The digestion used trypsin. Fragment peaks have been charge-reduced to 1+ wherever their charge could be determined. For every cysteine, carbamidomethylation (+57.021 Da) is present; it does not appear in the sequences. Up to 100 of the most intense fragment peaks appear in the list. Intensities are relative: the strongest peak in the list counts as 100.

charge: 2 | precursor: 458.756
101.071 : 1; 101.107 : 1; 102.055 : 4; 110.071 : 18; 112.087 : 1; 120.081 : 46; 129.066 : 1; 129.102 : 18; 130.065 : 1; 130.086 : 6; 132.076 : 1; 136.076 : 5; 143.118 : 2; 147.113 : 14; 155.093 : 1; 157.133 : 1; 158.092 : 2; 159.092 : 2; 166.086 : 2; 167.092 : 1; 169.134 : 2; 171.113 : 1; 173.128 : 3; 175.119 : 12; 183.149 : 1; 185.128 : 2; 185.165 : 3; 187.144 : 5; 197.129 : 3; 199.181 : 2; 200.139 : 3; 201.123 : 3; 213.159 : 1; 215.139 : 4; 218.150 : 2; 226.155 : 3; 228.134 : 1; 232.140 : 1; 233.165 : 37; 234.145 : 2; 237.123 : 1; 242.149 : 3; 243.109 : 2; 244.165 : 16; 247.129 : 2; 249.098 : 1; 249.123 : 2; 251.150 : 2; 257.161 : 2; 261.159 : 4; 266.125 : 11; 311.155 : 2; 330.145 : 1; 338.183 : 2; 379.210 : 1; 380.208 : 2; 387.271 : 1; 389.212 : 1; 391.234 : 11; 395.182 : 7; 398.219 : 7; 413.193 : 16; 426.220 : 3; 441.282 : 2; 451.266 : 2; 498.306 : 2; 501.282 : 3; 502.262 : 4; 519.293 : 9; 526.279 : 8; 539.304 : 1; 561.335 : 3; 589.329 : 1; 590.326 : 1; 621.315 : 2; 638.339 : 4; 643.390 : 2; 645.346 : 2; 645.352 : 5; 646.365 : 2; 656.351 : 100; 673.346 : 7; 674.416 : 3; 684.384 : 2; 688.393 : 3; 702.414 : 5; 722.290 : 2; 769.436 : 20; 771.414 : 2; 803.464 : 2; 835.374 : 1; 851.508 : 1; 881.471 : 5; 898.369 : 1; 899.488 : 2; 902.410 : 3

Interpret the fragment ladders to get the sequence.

The precursor at m/z 458.756 with charge 2+ has a neutral mass of 915.497 Da.

Reading from the C-terminal end, the y series starts at water plus a proton (19.018):
y1 147.113: +128.095 = K
y2 244.165: +97.052 = P
y3 391.234: +147.069 = F
y4 519.293: +128.059 = Q
y5 656.351: +137.058 = H
y6 769.436: +113.085 = L/I
Delta (MH+ - last y): 147.07 = F

b series, reading in from the N-terminus, initial value a proton (1.007):
b2 261.159: +260.152 = a gap, perhaps F + L/I
b3 398.219: +137.060 = H
b4 526.279: +128.060 = Q
b5 673.346: +147.067 = F
From the final b ion to the full peptide (MH+, water subtracted): 225.15 = a gap, perhaps K + P

The peptide assignment is FIHQFPK, for which the calculated mass is 915.497 Da. The ladders do not distinguish L from I.

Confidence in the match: 99%
Ion assignments:
* 101.071 = imm(Q)
* 101.107 = imm(K)
* 110.071 = imm(H)
* 120.081 = imm(F)
* 129.102 = y1-H2O+
* 130.086 = y1-NH3+
* 147.113 = y1+
* 226.155 = y2-H2O+
* 233.165 = a2+
* 244.165 = y2+
* 251.150 = internal IH
* 261.159 = b2+
* 266.125 = internal HQ
* 379.210 = internal IHQ
* 380.208 = b3-H2O+
* 391.234 = y3+
* 398.219 = b3+
* 413.193 = internal HQF
* 501.282 = y4-H2O+
* 502.262 = y4-NH3+
* 519.293 = y4+
* 526.279 = b4+
* 645.352 = a5+
* 656.351 = y5+
* 673.346 = b5+
* 769.436 = y6+